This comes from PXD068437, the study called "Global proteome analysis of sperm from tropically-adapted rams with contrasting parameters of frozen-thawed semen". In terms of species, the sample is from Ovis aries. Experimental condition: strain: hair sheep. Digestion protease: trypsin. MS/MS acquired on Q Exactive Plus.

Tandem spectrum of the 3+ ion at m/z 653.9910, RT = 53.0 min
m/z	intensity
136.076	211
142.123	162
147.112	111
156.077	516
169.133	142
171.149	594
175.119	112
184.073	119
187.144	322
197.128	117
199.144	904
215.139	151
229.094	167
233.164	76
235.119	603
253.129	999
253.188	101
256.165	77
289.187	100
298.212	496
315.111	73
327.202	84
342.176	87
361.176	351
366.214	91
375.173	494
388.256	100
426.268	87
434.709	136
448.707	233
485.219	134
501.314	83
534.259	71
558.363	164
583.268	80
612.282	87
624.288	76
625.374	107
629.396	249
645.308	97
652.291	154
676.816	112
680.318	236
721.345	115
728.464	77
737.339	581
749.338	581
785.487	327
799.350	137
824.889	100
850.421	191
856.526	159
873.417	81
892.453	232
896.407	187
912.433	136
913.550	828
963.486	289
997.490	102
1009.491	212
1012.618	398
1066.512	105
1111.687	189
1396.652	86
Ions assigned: y1+ +H at 156.077; y2+ +P at 253.129; y3+ +L at 366.214; y5+ +GC[Carbamidomethyl] at 583.268; y6+ +P at 680.318; y7+ +G at 737.339; y8+ +I at 850.421; y9+ +F at 997.490; y15++ at 824.889; y16++ +P at 873.417; b2+ +IT at 215.139; y2-H2O+ at 235.119; b2-H2O+ at 197.128; a2+ at 187.144; internal PGC[Carbamidomethyl] at 315.111; internal PPVTC[Carbamidomethyl]G at 612.282; internal PVTC[Carbamidomethyl]GH at 652.291
Sequence: ITPPVTC[Carbamidomethyl]GHFIGPGC[Carbamidomethyl]LPH
ID confidence: 0.99
Modifications: carbamidomethylation on C7 and carbamidomethylation on C15; Chemical formula: C88H134N24O23S2; Monoisotopic mass: 1958.9495 Da; Measured neutral mass: 1958.951 Da; Peptide ends: one end was not made by the enzyme